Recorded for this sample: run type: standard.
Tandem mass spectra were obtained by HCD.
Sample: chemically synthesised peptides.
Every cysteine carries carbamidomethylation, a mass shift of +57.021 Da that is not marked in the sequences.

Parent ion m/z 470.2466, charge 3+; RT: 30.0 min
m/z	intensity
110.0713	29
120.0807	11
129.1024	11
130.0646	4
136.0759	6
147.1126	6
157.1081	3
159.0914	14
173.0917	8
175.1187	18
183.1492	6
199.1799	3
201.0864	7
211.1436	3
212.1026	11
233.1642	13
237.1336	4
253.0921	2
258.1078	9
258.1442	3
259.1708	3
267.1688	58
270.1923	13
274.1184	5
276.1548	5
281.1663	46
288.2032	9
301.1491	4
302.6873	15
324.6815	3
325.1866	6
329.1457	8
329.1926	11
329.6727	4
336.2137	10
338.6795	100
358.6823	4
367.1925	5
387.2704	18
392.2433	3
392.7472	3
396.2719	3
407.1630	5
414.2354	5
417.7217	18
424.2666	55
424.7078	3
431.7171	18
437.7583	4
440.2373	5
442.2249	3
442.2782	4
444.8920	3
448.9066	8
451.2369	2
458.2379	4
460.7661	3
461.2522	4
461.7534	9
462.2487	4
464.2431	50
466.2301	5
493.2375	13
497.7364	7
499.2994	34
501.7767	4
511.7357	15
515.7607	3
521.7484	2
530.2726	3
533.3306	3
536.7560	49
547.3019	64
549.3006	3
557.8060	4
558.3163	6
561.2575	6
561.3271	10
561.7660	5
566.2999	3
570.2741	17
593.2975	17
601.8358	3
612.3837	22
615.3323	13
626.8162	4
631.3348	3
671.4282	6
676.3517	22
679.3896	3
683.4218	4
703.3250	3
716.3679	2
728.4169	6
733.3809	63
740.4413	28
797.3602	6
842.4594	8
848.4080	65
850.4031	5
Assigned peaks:
175.1187	y1
288.2032	y2
387.2704	y3
547.3019	y4
733.3809	y5
367.1925	y5++
848.4080	y6
424.7078	y6++
493.2375	y7++
521.7484	y8++
570.2741	y9++
626.8162	y10++
270.1923	b2
424.2666	b4
561.3271	b5
281.1663	b5++
676.3517	b6
338.6795	b6++
431.7171	b7++
511.7357	b8++
157.1081	y1-H2O
530.2726	y4-NH3
358.6823	y5-NH3++
561.7660	y9-NH3++
329.6727	b6-H2O++
396.2719	a4
533.3306	a5
464.2431	p-H2O+++
183.1492	internal-IP-CO
211.1436	internal-IP
253.0921	internal-HD
110.0713	imm. H
159.0914	imm. W
Proposed peptide: RIPGHDWCVLR [99%]
Mods: only the fixed ones
Elemental formula: C62H97N21O15S
Bond coverage: 10 of 10
Precursor neutral mass: 1407.718 Da
Order not shown by the fragments: none